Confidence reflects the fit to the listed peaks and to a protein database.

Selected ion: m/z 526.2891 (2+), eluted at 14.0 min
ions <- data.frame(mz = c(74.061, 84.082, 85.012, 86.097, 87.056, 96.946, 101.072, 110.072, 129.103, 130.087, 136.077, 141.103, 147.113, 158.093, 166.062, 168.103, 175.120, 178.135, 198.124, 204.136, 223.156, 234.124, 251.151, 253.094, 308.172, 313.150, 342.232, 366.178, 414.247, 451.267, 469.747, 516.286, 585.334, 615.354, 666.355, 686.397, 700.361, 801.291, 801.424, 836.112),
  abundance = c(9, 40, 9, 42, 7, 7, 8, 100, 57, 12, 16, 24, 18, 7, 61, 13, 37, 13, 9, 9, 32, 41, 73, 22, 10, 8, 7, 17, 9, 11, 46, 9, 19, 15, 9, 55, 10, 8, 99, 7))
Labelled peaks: 86.097 (imm L/I); 87.056 (imm N); 110.072 (imm H); 158.093 (y1-NH3); 175.120 (y1); 223.156 (a2); 251.151 (b2); 253.094 (HD internal); 366.178 (b3); 469.747 (y9++); 516.286 (y5); 615.354 (y6); 686.397 (y7); 801.424 (y8)
Peptide candidates:
#1 LHDAVNAGVR (99%)
Mass error: +6.3 ppm; Intensity explained: 56%; Bonds covered: 6 of 9; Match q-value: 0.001; Observed mass: 1050.564 Da

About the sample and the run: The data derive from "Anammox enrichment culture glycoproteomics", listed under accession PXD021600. The study's record names Candidatus Kuenenia stuttgartensis and Candidatus Brocadia sapporoensis. Conditions of this sample: material: enrichment culture biomass. Proteolysis: trypsin. Tandem mass spectra were obtained on Q Exactive by means of HCD fragmentation.